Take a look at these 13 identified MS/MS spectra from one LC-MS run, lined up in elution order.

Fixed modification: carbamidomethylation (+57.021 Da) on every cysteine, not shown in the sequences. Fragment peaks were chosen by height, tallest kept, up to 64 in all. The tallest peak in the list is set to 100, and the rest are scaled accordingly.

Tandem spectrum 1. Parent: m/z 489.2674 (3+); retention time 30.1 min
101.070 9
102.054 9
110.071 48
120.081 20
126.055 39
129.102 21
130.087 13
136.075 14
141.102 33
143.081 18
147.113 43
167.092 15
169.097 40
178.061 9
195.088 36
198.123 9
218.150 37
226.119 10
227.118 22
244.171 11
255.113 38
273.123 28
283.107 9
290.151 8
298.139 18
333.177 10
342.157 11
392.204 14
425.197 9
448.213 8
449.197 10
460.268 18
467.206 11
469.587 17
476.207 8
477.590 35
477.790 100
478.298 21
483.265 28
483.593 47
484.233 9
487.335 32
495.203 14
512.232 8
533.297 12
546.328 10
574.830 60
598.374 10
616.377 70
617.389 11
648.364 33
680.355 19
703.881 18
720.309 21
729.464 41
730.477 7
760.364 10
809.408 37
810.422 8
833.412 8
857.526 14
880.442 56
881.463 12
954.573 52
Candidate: [Acetyl]-QFGHPQIEARIK, very strong, 99%
Formula: C66H104N20O18; Monoisotopic mass: 1464.7837 Da; Mass error: -2.3 ppm; Precursor neutral mass: 1464.780 Da; Order not fixed by the main ion series: G3-H4, A9-I11
Ion assignments: 101.070 immonium Q | 102.054 immonium E | 110.071 immonium H | 120.081 immonium F | 129.102 y1-H2O | 130.087 y1-NH3 | 143.081 a1 | 147.113 y1 | 167.092 int. GH-CO | 195.088 int. GH | 198.123 int. PQ-CO | 226.119 int. PQ | 244.171 y4^2 | 290.151 a2 | 342.157 int. FGH | 477.790 y8^2 | 483.265 parent-H2O^3 | 483.593 parent-NH3^3 | 487.335 y4 | 495.203 b4-NH3 | 574.830 y10^2 | 616.377 y5 | 648.364 y11^2 | 720.309 b6-NH3 | 729.464 y6 | 857.526 y7 | 954.573 y8

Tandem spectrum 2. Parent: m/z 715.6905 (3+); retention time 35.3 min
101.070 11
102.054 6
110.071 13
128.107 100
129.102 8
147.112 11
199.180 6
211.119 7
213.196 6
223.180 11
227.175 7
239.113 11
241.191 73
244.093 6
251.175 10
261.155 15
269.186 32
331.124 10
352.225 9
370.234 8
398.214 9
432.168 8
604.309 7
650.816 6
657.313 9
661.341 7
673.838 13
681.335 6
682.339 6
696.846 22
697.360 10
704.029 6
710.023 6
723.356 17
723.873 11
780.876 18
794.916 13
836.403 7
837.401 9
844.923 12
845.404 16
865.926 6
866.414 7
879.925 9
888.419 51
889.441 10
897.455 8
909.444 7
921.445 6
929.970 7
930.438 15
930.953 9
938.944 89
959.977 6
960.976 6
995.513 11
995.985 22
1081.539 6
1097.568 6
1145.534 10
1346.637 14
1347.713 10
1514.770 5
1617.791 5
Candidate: [Acetyl]-LLTSQDVSYDEARNLHNK, strong, 90%
Formula: C91H145N27O33; Monoisotopic mass: 2144.0498 Da; Mass error: -0.1 ppm; Precursor neutral mass: 2144.050 Da; Order not fixed by the main ion series: L1-L2, S4-Q5, S8-L15
Ion assignments: 101.070 immonium Q | 102.054 immonium E | 110.071 immonium H | 128.107 a1 | 129.102 y1-H2O | 147.112 y1 | 241.191 a2 | 244.093 int. QD | 251.175 b2-H2O | 261.155 y2 | 269.186 b2 | 331.124 int. SQD | 352.225 b3-H2O | 370.234 b3 | 398.214 y3 | 682.339 b6-H2O | 710.023 parent-NH3^3 | 723.356 y12^2 | 780.876 y13^2 | 865.926 b15-NH3^2 | 888.419 y15^2 | 930.438 y16-NH3^2 | 938.944 y16^2 | 1346.637 y11

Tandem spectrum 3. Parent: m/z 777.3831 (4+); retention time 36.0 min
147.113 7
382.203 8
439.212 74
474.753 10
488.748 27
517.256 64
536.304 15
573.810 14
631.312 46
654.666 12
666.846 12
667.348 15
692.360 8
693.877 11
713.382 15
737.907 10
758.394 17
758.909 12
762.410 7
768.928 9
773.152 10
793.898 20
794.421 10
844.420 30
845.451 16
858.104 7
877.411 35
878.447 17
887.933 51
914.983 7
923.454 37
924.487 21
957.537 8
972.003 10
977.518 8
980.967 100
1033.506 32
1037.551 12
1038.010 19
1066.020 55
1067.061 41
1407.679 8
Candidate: HRELPEDVGLDASTAESFHRVHTAFER, strong, 90%
Formula: C134H204N42O44; Monoisotopic mass: 3105.5017 Da; Mass error: +0.5 ppm; Precursor neutral mass: 3105.503 Da; Order not fixed by the main ion series: H1-D7, A15-R27
Ion assignments: 439.212 b7^2 | 488.748 b8^2 | 517.256 b9^2 | 631.312 b11^2 | 793.898 y13^2 | 844.420 y14^2 | 877.411 b7 | 887.933 y15^2 | 923.454 y16^2 | 980.967 y17^2 | 1033.506 b9 | 1066.020 y19^2

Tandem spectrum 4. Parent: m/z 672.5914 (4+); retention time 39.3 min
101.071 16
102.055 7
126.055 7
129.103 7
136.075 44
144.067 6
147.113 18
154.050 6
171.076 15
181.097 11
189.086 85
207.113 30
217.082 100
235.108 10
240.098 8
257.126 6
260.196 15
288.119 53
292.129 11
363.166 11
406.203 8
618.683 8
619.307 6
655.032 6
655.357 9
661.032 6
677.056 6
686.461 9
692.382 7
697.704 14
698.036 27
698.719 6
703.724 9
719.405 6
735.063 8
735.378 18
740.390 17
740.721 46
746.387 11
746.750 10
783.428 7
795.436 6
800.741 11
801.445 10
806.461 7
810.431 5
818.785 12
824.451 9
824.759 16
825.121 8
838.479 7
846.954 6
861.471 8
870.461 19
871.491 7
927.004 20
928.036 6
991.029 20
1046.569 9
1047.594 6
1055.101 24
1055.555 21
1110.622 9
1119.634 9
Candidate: SEAYQQQIEM[Oxidation]ERLNHQAELLLK, strong, 90%
Formula: C115H187N33O39S; Monoisotopic mass: 2686.3385 Da; Mass error: -0.7 ppm; Precursor neutral mass: 2686.336 Da; Order not fixed by the main ion series: S1-E2, E9-L20
Ion assignments: 101.071 immonium Q | 102.055 immonium E | 129.103 y1-H2O | 136.075 immonium Y | 147.113 y1 | 189.086 a2 | 207.113 int. AY-CO | 217.082 b2 | 235.108 int. AY | 257.126 int. QQ | 260.196 y2 | 288.119 b3 | 292.129 int. YQ | 363.166 int. AYQ | 661.032 y16^3 | 746.387 y18^3 | 800.741 y19^3 | 870.461 y14^2 | 927.004 y15^2 | 991.029 y16^2 | 1047.594 y9-H2O

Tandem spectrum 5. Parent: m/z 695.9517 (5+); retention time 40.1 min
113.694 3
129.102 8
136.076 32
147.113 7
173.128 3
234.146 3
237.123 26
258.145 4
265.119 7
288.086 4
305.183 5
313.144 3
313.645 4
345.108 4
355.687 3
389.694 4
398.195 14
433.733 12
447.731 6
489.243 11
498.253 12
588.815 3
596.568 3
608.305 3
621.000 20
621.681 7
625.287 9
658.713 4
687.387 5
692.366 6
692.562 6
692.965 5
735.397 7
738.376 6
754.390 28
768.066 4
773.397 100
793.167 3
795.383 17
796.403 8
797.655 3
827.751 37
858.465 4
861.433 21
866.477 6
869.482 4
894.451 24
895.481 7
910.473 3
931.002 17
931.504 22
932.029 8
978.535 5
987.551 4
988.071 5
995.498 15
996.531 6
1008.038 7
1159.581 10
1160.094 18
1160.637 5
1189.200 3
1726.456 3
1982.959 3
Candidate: TGRYM[Oxidation]IGVTYGGDDIPLSPYRIRATQTGDASK, strong, 90%
Formula: C150H239N43O50S; Monoisotopic mass: 3474.7202 Da; Mass error: +0.6 ppm; Precursor neutral mass: 3474.722 Da; Order not fixed by the main ion series: T1-M5, I6-G7, G12-D14, P16-D29
Ion assignments: 129.102 y1-H2O | 136.076 immonium Y | 147.113 y1 | 234.146 y2 | 237.123 int. TY-CO | 258.145 int. GVT | 265.119 int. TY | 288.086 int. GDD | 305.183 y3 | 313.144 b5^2 | 398.195 b7^2 | 447.731 b8^2 | 489.243 b9-H2O^2 | 498.253 b9^2 | 621.000 y17^3 | 754.390 y21^3 | 773.397 y22^3 | 795.383 b7 | 827.751 y23^3 | 861.433 y24^3 | 894.451 b8 | 931.002 y17^2 | 931.504 b9-CH4SO | 978.535 y18-H2O^2 | 987.551 y18^2 | 995.498 b9 | 1159.581 y22^2

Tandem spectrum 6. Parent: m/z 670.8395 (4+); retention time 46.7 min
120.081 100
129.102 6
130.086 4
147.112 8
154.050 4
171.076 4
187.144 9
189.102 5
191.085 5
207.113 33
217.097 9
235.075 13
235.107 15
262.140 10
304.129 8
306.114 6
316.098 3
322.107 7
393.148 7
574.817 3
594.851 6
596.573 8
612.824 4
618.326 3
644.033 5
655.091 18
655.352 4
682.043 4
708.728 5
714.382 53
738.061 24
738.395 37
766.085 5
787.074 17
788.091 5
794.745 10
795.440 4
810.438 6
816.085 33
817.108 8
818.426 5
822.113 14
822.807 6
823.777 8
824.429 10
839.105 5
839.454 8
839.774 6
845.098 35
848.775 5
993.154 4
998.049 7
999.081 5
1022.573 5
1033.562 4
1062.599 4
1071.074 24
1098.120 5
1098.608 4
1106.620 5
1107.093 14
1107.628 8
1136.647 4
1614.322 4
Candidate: FSSM[Oxidation]APDLDRLNELGYRLPLNDK, strong, 90%
Formula: C117H186N32O38S; Monoisotopic mass: 2679.3327 Da; Mass error: -1.4 ppm; Precursor neutral mass: 2679.329 Da; Order not fixed by the main ion series: D7-N21
Ion assignments: 120.081 immonium F | 129.102 y1-H2O | 130.086 y1-NH3 | 147.112 y1 | 207.113 a2 | 217.097 b2-H2O | 235.075 int. SM[Oxidation] | 235.107 b2 | 262.140 y2 | 304.129 b3-H2O | 306.114 int. SM[Oxidation]A | 322.107 int. SSM[Oxidation] | 682.043 y17^3 | 714.382 y18^3 | 738.061 y19^3 | 738.395 y19^3 13C | 787.074 y20^3 | 816.085 y21^3 | 845.098 y22^3 | 1071.074 y18^2

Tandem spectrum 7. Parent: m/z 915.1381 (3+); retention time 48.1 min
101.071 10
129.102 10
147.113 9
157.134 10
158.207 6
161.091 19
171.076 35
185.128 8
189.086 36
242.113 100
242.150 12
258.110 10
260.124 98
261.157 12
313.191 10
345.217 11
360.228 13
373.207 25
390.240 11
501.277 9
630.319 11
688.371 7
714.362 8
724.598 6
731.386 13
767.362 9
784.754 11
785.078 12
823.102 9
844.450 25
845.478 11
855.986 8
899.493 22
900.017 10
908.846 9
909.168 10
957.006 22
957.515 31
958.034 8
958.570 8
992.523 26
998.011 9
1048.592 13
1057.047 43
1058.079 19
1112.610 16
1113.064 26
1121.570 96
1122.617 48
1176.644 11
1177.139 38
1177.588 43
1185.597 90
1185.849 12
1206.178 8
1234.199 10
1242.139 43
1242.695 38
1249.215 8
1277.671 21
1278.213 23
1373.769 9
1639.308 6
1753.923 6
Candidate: TSALQEEADSIQRNELLLNQEVNK at M+1, strong, 90%
Formula: C114H192N34O44; Monoisotopic mass: 2741.3832 Da; Precursor neutral mass: 2742.392 Da (M+1 peak); Order not fixed by the main ion series: T1-S2, I11-L17, L18-E21
Ion assignments: 101.071 immonium Q | 129.102 y1-H2O | 147.113 y1 | 157.134 int. AL-CO | 161.091 a2 | 171.076 b2-H2O | 185.128 int. AL | 189.086 b2 | 242.113 b3-H2O | 242.150 int. LQ | 258.110 int. QE | 260.124 b3 | 261.157 y2 | 360.228 y3 | 373.207 b4 | 844.450 y7 | 855.986 y14^2 | 899.493 y15^2 | 957.006 y16^2 | 957.515 y16^2 13C | 992.523 y17^2 | 998.011 b18-NH3^2 | 1057.047 y18^2 | 1113.064 y19-NH3^2 | 1121.570 y19^2 | 1185.597 y20^2 | 1242.139 y21^2 | 1277.671 y22^2

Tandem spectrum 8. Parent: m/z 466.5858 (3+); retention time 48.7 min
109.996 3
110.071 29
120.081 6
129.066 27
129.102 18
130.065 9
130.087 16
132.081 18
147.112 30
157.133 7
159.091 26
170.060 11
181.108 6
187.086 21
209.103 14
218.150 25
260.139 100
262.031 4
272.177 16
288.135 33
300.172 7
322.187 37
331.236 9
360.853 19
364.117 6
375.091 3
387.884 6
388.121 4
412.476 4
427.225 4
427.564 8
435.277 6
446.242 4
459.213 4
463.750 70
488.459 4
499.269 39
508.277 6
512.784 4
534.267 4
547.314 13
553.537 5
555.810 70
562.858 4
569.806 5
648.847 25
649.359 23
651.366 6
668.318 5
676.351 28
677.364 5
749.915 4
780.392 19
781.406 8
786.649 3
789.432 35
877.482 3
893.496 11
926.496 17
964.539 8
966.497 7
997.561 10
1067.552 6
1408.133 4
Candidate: TWLAHIESELAK, very strong, 99%
Formula: C64H100N16O19; Monoisotopic mass: 1396.7351 Da; Mass error: +0.4 ppm; Precursor neutral mass: 1396.736 Da; Order not fixed by the main ion series: S8-E9
Ion assignments: 110.071 immonium H | 129.102 y1-H2O | 130.087 y1-NH3 | 147.112 y1 | 159.091 immonium W | 181.108 int. AH-CO | 209.103 int. AH | 218.150 y2 | 260.139 a2 | 272.177 int. WL-CO | 288.135 b2 | 300.172 int. WL | 322.187 int. LAH | 331.236 y3 | 463.750 y8^2 | 499.269 y9^2 | 534.267 b9^2 | 547.314 y5 | 555.810 y10^2 | 648.847 y11^2 | 676.351 y6 | 789.432 y7 | 926.496 y8

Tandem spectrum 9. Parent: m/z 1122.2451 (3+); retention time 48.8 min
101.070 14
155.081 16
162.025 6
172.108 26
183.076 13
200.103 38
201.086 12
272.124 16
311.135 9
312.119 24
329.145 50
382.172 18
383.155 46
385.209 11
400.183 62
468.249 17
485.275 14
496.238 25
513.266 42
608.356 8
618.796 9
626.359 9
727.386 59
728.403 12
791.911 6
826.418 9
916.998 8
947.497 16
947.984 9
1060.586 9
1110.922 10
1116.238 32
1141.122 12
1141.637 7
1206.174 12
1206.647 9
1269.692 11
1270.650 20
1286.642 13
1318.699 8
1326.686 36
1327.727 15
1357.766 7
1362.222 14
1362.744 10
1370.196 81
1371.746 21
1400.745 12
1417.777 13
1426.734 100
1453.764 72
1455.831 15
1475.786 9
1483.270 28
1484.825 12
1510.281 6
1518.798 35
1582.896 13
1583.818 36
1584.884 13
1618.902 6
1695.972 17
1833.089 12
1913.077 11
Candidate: QAEAILSNQEYTLAHLEPPDSLEAAEAGIRK, strong, 90%
Formula: C146H234N40O51; Monoisotopic mass: 3363.6947 Da; Mass error: +5.6 ppm; Precursor neutral mass: 3363.713 Da; Order not fixed by the main ion series: Q1-A2, N8-L16, P18-K31
Ion assignments: 101.070 a1 | 172.108 a2 | 183.076 b2-NH3 | 200.103 b2 | 201.086 int. AE | 272.124 int. AEA | 311.135 b3-H2O | 312.119 b3-NH3 | 329.145 b3 | 382.172 b4-H2O | 383.155 b4-NH3 | 385.209 int. AEAI | 400.183 b4 | 485.275 a5 | 496.238 b5-NH3 | 513.266 b5 | 626.359 b6 | 727.386 y14^2 | 791.911 y15^2 | 826.418 b15-H2O^2 | 1116.238 parent-H2O^3 | 1326.686 y24^2 | 1370.196 y25^2 | 1426.734 y26^2 | 1453.764 y14 | 1483.270 y27^2 | 1510.281 y28-NH3^2 | 1518.798 y28^2

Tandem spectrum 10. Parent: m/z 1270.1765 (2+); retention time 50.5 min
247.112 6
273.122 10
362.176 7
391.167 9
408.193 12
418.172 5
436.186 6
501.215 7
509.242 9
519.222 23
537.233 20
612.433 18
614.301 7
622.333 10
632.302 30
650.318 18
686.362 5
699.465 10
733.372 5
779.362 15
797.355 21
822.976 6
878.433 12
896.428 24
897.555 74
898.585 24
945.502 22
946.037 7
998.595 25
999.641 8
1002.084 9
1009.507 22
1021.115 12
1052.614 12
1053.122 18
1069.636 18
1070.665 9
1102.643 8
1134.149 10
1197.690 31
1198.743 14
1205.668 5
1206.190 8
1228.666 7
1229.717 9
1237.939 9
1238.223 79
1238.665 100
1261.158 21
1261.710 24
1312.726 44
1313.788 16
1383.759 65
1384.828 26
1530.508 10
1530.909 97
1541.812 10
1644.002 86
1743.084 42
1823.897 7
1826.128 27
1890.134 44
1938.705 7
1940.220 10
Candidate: GAGSYTIM[Oxidation]VLFADQATPTSPIRVK, strong, 90%
Formula: C113H183N29O35S; Monoisotopic mass: 2538.3152 Da; Mass error: +9.1 ppm; Precursor neutral mass: 2538.338 Da; Order not fixed by the main ion series: G1-S4, P17-K24
Ion assignments: 273.122 b4 | 362.176 int. TIM[Oxidation] | 418.172 b5-H2O | 436.186 b5 | 519.222 b6-H2O | 537.233 b6 | 632.302 b7-H2O | 650.318 b7 | 797.355 b8 | 896.428 b9 | 897.555 y8 | 945.502 y17^2 | 998.595 y9 | 1009.507 b10 | 1052.614 y10-NH3 | 1069.636 y10 | 1197.690 y11 | 1261.158 parent-H2O^2 | 1312.726 y12 | 1383.759 y13

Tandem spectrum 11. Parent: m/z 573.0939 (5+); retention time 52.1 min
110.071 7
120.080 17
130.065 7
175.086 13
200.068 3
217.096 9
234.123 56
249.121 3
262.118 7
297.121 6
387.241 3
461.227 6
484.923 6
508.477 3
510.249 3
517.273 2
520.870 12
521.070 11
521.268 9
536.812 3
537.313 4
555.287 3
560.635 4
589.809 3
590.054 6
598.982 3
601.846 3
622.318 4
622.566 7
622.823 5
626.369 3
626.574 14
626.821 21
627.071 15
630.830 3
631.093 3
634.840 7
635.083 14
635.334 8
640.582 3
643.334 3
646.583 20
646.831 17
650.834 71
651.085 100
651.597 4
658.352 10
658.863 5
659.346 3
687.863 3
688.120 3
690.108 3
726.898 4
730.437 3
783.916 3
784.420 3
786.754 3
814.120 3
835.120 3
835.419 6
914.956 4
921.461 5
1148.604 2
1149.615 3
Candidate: NFPFERLYDLNHNEIGELIRM[Oxidation]PK, strong, 90%
Formula: C129H197N35O37S; Monoisotopic mass: 2860.4330 Da; Mass error: +0.0 ppm; Precursor neutral mass: 2860.433 Da; Order not fixed by the main ion series: N1-F2, P3-Y8, N13-E14, I15-E17, L18-K23
Ion assignments: 110.071 immonium H | 120.080 immonium F | 234.123 a2 | 262.118 b2 | 387.241 y6^2 | 484.923 y12^3 | 520.870 y21^5 | 521.070 y21^5 13C | 521.268 y21^5 13C2 | 536.812 y9^2 | 537.313 y9^2 13C | 560.635 y14^3 | 598.982 y15^3 | 658.352 y11^2 | 726.898 y12^2 | 783.916 y13^2 | 784.420 y13^2 13C

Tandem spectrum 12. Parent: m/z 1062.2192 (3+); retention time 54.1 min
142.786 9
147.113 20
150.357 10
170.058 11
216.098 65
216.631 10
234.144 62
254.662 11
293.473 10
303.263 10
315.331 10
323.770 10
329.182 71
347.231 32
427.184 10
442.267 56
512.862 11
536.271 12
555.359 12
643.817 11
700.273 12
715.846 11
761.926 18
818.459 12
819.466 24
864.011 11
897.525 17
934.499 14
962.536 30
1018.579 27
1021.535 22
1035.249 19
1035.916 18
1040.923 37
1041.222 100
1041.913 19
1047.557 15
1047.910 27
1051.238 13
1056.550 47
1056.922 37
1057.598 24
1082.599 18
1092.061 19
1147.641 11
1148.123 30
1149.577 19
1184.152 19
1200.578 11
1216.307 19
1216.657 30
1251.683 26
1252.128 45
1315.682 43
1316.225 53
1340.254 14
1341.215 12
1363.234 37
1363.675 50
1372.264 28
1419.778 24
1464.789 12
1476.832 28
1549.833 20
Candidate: TNLLLQAHLSRM[Oxidation]QLSAELQSDTEEILSK, strong, 90%
Formula: C135H230N38O48S; Monoisotopic mass: 3183.6445 Da; Mass error: -2.8 ppm; Precursor neutral mass: 3183.636 Da; Order not fixed by the main ion series: T1-N2, Q6-Q13, S15-L18, S20-D21, T22-I25
Ion assignments: 147.113 y1 | 216.098 b2 | 234.144 y2 | 329.182 b3 | 347.231 y3 | 442.267 b4 | 555.359 b5 | 761.926 b13^2 | 818.459 b14^2 | 819.466 y7 | 1056.550 parent-NH3^3 | 1082.599 b19^2 | 1149.577 y10 | 1315.682 y23^2 | 1363.675 y24-NH3^2

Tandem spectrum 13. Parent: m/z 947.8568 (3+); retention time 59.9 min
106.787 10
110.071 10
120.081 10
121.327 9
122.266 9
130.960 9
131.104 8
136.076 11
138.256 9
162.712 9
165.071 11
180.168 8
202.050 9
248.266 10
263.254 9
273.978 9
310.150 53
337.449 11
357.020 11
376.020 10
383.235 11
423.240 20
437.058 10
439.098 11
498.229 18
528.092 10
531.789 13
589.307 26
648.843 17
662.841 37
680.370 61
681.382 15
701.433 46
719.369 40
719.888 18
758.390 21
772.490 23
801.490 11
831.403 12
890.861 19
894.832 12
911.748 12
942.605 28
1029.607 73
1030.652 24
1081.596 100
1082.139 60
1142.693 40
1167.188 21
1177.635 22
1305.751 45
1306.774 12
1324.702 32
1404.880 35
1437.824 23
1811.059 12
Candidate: TAHISGLPPSTDFIVYLSGLAPSIRTK, strong, 90%
Formula: C130H209N33O38; Monoisotopic mass: 2840.5436 Da; Mass error: +1.7 ppm; Precursor neutral mass: 2840.549 Da; Order not fixed by the main ion series: T1-H3, S5-L7, P8-T11, S18-A21, P22-K27
Ion assignments: 110.071 immonium H | 120.081 immonium F | 136.076 immonium Y | 310.150 b3 | 423.240 b4 | 531.789 b11^2 | 589.307 b12^2 | 662.841 b13^2 | 680.370 b7 | 701.433 y6 | 719.369 b14^2 | 1029.607 y10 | 1081.596 y20^2 | 1142.693 y11 | 1305.751 y12

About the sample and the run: Sample from Homo sapiens. Proteins were cut into peptides with trypsin. Fragmentation: HCD.